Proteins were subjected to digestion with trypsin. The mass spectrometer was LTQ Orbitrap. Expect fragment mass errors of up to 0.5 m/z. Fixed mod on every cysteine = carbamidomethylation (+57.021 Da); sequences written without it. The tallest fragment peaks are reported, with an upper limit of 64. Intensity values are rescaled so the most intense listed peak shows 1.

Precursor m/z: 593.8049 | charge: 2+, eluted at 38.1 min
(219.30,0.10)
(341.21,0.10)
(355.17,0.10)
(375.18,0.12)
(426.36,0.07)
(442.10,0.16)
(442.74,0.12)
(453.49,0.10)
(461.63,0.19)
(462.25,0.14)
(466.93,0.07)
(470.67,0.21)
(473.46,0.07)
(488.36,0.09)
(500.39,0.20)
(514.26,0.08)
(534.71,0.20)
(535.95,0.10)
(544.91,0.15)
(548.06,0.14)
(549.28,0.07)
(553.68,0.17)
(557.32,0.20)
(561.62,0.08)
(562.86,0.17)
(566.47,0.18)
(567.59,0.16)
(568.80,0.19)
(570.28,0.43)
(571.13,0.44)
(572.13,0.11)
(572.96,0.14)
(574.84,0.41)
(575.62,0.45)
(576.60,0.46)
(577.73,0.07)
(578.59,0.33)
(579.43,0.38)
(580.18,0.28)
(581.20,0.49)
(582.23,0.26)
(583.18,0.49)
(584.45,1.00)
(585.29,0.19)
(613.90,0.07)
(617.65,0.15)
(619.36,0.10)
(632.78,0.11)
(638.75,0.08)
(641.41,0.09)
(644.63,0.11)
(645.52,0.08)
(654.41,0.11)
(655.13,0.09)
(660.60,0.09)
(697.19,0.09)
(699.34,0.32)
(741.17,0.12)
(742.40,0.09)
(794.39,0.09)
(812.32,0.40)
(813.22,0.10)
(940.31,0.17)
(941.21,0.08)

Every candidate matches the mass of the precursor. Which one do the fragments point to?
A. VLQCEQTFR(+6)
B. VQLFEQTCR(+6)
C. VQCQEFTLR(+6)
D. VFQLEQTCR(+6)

VFQLEQTCR(+6), option D.

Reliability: 99%
Ion assignments:
y2: 341.21
b3: 375.18
y3: 442.10
y7++: 470.67
b4: 488.36
y4: 570.28
prec-H2O++: 584.45
y5: 699.34
y6-H2O: 794.39
y6: 812.32
y6 isotope: 813.22
y7: 940.31
y7 isotope: 941.21